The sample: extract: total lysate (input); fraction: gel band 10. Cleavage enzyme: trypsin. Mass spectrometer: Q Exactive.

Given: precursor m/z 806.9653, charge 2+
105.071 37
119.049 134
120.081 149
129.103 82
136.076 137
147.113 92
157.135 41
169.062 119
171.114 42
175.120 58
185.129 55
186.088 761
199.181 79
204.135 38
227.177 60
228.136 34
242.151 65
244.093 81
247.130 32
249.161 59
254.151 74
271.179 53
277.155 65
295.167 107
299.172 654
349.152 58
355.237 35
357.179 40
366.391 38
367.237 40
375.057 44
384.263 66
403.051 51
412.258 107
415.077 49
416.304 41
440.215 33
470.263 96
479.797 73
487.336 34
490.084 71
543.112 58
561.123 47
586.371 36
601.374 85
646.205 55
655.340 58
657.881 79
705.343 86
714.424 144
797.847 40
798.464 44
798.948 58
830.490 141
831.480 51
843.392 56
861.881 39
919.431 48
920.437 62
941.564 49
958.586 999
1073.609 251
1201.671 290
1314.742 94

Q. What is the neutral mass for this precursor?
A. 1611.916 Da, found by subtracting 1.00728 from the m/z and multiplying the difference by 2.

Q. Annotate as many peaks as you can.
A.
- y1 +K, 147.113
- y3 +LR, 416.304
- y4 +A, 487.336
- y5 +N, 601.374
- y8 +PFL, 958.586
- y8++, 479.797
- y9 +D, 1073.609
- y10 +Q, 1201.671
- y11 +L, 1314.742
- y11++, 657.881
- y12++ +L, 714.424
- b2 +GQ, 186.088
- b3 +L, 299.172
- b4 +L, 412.258
- b6 +QD, 655.340
- y1-H2O, 129.103
- y8-NH3, 941.564
- b2-NH3, 169.062
- a3, 271.179
- a4, 384.263
- AL-CO internal, 157.135
- AL internal, 185.129
- LL-CO internal, 199.181
- LL internal, 227.177
- LN internal, 228.136
- QL internal, 242.151
- QD internal, 244.093
- QLL internal, 355.237
- LQD internal, 357.179
- LLQD internal, 470.263
- Imm-F, 120.081

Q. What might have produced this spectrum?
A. GQLLQDPFLNALRK
Conf.: firm, 99%

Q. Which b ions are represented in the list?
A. b2, b3, b4 and b6.

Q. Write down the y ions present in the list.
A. y1, y3, y4, y5, y8, y9, y10, y11 and y12.

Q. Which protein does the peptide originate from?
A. RNA-binding protein Hfq (hfq, Q2SWD9, Burkholderia thailandensis), residues 5 to 18.

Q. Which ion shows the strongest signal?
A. Identity of m/z 958.586: y8 - the last 8 residues (PFLNALRK), charge 1+.